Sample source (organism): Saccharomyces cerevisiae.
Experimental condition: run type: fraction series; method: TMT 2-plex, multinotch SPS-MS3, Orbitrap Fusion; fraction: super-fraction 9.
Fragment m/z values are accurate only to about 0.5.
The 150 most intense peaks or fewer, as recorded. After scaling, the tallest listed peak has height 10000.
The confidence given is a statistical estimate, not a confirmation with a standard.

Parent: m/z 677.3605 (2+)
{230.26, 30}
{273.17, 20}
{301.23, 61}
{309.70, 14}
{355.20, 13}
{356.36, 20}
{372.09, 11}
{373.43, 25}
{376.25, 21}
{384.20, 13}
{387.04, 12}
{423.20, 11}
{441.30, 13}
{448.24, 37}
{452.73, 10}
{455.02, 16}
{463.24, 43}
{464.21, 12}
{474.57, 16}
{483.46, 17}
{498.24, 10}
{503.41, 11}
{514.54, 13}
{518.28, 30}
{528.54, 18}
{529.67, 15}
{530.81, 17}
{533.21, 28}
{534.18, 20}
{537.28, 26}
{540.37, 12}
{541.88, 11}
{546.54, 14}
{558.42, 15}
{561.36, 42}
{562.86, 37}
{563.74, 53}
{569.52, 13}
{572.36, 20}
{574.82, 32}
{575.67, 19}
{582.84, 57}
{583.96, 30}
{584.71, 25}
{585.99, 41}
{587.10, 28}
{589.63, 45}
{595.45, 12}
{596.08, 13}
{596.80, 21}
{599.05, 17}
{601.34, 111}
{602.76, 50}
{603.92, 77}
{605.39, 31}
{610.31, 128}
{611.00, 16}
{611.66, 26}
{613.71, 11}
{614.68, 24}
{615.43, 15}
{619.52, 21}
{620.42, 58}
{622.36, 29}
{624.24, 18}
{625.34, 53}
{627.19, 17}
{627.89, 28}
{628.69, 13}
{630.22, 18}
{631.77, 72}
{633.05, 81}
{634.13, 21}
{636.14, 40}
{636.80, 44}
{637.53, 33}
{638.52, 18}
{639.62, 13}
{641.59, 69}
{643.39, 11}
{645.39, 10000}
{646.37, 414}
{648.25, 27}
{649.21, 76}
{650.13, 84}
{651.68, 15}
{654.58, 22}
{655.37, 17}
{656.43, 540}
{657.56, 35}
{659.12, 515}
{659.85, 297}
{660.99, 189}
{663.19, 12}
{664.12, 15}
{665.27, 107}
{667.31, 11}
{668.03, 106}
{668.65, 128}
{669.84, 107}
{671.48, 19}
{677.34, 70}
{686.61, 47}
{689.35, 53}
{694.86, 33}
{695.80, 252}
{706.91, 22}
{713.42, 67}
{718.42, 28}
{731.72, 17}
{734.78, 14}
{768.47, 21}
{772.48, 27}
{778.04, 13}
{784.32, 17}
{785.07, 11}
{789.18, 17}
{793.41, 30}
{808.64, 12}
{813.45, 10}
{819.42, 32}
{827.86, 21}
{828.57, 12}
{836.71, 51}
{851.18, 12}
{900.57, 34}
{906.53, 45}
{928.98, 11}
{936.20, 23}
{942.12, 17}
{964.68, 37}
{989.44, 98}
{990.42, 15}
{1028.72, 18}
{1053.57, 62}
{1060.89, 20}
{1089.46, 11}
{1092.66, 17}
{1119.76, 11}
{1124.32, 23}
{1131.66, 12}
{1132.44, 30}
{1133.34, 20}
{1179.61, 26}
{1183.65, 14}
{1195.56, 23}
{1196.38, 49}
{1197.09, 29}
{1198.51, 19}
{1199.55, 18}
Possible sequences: no peptide assigned
Observed mass: 1352.706 Da